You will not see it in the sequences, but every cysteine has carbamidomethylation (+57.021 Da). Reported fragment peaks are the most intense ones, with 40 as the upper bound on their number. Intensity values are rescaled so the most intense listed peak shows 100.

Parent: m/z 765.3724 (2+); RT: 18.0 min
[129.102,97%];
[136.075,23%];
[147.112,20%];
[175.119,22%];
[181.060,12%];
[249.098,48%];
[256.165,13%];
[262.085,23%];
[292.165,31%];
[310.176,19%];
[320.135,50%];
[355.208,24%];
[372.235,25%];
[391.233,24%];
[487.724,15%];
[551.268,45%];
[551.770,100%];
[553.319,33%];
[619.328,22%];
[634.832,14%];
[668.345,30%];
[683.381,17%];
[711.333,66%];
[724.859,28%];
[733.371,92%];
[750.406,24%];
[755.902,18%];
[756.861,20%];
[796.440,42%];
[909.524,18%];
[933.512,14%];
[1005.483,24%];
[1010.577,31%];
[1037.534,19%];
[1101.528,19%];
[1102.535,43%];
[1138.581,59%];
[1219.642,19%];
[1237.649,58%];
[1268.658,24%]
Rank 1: NM[Oxidation]EQ[Deamidated]TIKDLQHR
Estimated confidence: 98%
Could also be: none
Modified residues: oxidation on M2 and deamidation on Q4
Formula: C62H104N20O23S
Cleavages seen: 7 of 11
Measured neutral mass: 1528.730 Da
Residues the ladder does not order: N1-M2, E3-Q4, L9-H11
Fragment annotation: 175.119 is y1 | 553.319 is y4 | 668.345 is y5 | 796.440 is y6 | 909.524 is y7 | 1010.577 is y8 | 1268.658 is y10 | 634.832 is y10++ | 262.085 is b2 | 733.371 is p-CH4SO++ | 756.861 is p-NH3++

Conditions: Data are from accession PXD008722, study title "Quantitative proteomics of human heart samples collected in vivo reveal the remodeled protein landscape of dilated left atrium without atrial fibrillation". Organism(s): Homo sapiens. Conditions of this sample: material: right atrium biopsy; clinical group: mitral valve regurgitation; fraction: 1. The protease used was trypsin. Fragmentation: HCD; instrument: Q Exactive.